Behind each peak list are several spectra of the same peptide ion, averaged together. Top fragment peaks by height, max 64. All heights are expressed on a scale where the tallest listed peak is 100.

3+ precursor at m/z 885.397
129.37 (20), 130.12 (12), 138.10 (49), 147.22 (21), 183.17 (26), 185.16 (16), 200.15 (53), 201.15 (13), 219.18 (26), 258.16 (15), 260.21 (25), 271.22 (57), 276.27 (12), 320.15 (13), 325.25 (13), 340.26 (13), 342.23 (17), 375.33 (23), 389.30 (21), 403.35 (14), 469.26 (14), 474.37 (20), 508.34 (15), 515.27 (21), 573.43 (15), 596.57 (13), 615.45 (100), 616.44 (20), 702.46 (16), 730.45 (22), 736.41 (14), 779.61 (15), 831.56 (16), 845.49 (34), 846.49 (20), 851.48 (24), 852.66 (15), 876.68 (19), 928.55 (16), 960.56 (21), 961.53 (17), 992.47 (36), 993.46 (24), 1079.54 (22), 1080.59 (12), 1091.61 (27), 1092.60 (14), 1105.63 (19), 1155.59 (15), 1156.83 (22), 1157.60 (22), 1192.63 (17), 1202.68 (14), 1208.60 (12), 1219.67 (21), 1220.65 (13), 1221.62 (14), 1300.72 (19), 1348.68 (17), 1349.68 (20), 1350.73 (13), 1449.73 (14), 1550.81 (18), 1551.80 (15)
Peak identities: 147.22 -> y1 +K | 276.27 -> y2 +E | 389.30 -> y3 +L | 615.45 -> y5 +PE | 730.45 -> y6 +D | 845.49 -> y7 +D | 992.47 -> y8 +M[+15.9949] | 1105.63 -> y9 +L | 1349.68 -> y11 +DE | 200.15 -> b2 +AQ | 271.22 -> b3 +A | 342.23 -> b4 +A | 183.17 -> b2-NH3 | 325.25 -> b4-NH3 | 1192.63 -> b12 or y21(2+) | 616.44 -> y5 isotope | 846.49 -> y7 isotope | 993.46 -> y8 isotope | 1350.73 -> y11 isotope
Proposed sequence: AQAAPASHDEVDLDELM[+15.9949]DDPELEK
Estimated probability: 0.99
Monoisotopic mass: 2653.1701 Da
Explained intensity: 41%

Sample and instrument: This sample is of Zea mays origin. Fragmentation | HCD. Expect fragment mass errors of up to 0.5 m/z.